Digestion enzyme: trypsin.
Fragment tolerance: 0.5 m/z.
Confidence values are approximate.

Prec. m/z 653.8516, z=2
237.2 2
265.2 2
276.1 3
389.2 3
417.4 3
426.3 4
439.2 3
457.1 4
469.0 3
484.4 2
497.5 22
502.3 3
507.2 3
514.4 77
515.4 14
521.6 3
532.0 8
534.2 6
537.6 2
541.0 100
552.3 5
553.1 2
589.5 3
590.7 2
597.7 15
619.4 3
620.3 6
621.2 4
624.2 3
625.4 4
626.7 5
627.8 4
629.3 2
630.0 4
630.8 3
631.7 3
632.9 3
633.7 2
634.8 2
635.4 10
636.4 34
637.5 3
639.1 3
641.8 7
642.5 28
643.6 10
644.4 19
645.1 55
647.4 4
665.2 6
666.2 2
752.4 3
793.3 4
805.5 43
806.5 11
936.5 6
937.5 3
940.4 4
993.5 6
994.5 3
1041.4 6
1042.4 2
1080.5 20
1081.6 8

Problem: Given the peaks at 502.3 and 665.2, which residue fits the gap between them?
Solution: Observed difference: 162.9. Matching residue: tyrosine (Y). Residue mass: 163.1.

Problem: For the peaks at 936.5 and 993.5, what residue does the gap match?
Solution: The match is glycine (G): gap 57.0, residue mass 57.0.

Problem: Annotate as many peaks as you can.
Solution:
417.4	y4
484.4	b5-H2O
497.5	y9++
502.3	b5
514.4	y5
515.4	y5 13C
541.0	y10++
597.7	y11++
625.4	y6-NH3
642.5	y6
643.6	y6 13C
645.1	parent-H2O++
647.4	b6-H2O
665.2	b6
666.2	b6 13C
805.5	y7
806.5	y7 13C
936.5	y8
937.5	y8 13C
993.5	y9
994.5	y9 13C
1080.5	y10
1081.6	y10 13C

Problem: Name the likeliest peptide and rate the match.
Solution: LLSGMYKPNAGR (secure, 99%)

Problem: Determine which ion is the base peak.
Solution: That's y10++ at m/z 541.0, in other words the last 10 residues (SGMYKPNAGR), charge 2+.

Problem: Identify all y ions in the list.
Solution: y4, y5, y6, y7, y8, y9, y10 and y11.